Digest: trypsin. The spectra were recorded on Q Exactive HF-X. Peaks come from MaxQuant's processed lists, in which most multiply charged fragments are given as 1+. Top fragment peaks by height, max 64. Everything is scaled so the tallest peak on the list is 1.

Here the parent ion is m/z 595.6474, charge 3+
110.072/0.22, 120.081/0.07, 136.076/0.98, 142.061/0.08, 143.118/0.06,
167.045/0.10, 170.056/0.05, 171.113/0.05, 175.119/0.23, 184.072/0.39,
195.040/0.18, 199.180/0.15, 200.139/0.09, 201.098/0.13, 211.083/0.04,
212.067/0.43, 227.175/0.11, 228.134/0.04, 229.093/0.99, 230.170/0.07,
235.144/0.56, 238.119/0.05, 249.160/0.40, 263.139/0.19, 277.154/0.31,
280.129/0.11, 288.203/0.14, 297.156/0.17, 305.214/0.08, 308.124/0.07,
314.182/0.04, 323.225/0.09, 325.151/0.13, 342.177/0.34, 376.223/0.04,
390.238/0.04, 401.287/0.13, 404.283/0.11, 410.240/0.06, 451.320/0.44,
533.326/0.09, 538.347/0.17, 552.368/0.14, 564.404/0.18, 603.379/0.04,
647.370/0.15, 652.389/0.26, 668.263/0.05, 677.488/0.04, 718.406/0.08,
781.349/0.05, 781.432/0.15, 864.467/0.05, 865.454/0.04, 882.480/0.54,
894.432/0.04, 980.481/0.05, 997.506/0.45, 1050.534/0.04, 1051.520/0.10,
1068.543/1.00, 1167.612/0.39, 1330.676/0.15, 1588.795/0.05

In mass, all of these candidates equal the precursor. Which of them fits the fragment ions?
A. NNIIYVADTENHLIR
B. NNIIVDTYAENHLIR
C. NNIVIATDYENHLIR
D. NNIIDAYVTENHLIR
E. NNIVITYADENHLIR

Option A, NNIIYVADTENHLIR. Count the b and y ions that match: 13 for A, 9 for B, 8 for C, 10 for D and 8 for E.

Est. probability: 99%
Interpreted peaks:
| m/z | ion |
|---|---|
| 110.07 | immonium H |
| 136.08 | immonium Y |
| 143.12 | internal VA-CO |
| 171.11 | internal VA |
| 175.12 | y1 |
| 199.18 | internal II-CO |
| 200.14 | internal NI-CO |
| 201.10 | a2 |
| 211.08 | b2-H2O |
| 212.07 | b2-NH3 |
| 227.18 | internal II |
| 228.13 | internal NI |
| 229.09 | b2 |
| 235.14 | internal YV-CO |
| 249.16 | internal IY-CO |
| 263.14 | internal YV |
| 277.15 | internal IY |
| 288.20 | y2 |
| 314.18 | a3 |
| 325.15 | b3-NH3 |
| 342.18 | b3 |
| 376.22 | internal IYV |
| 390.24 | internal IIY |
| 401.29 | y3 |
| 538.35 | y4 |
| 652.39 | y5 |
| 781.43 | y6 |
| 864.47 | y7-H2O |
| 865.45 | y7-NH3 |
| 882.48 | y7 |
| 980.48 | y8-NH3 |
| 997.51 | y8 |
| 1050.53 | y9-H2O |
| 1051.52 | y9-NH3 |
| 1068.54 | y9 |
| 1167.61 | y10 |
| 1330.68 | y11 |